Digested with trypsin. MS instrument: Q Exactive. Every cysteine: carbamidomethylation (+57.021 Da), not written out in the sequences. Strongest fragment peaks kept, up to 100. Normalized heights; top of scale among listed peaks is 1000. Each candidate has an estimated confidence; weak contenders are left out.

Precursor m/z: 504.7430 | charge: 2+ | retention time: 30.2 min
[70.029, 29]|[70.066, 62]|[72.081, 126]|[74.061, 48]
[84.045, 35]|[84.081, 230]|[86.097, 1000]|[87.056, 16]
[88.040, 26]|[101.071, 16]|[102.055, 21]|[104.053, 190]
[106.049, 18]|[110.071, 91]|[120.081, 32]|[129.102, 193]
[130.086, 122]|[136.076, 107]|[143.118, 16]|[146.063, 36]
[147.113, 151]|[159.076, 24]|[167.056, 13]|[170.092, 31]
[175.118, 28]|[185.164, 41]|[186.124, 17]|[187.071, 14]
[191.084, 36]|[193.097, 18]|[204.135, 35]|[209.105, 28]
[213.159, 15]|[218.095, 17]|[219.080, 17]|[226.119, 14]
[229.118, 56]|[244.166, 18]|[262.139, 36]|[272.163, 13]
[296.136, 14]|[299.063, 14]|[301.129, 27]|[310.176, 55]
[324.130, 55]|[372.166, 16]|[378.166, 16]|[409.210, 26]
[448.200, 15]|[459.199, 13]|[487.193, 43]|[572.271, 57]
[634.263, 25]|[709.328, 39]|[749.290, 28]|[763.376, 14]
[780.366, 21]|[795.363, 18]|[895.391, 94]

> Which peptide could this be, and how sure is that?
1) IN(deam)AHYFDK	confident, 99%

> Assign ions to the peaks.
86.097 [Imm-L/I]; 84.081 [Imm-K-NH3]; 129.102 [y1-H2O+]; 147.113 [y1+]; 130.086 [y1-NH3+]; 136.076 [Imm-Y]; 895.391 [y7+]; 110.071 [Imm-H]; 572.271 [y4+]; 229.118 [b2+]; 324.130 [int N(deam)AH]; 487.193 [int N(deam)AHY]; 709.328 [y5+]; 262.139 [y2+]; 120.081 [Imm-F]; 209.105 [int AH]; 301.129 [int HY]; 409.210 [y3+]; 88.040 [Imm-D]; 159.076 [int N(deam)A-CO]; 780.366 [y6+]; 372.166 [int AHY]; 448.200 [y7++]; 187.071 [int N(deam)A]; 272.163 [a3+]

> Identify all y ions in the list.
y1, y2, y3, y4, y5, y6 and y7.

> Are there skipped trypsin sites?
No, none.

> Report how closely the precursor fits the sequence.
The deviation from the calculated m/z of 504.7429 is +0.2 ppm.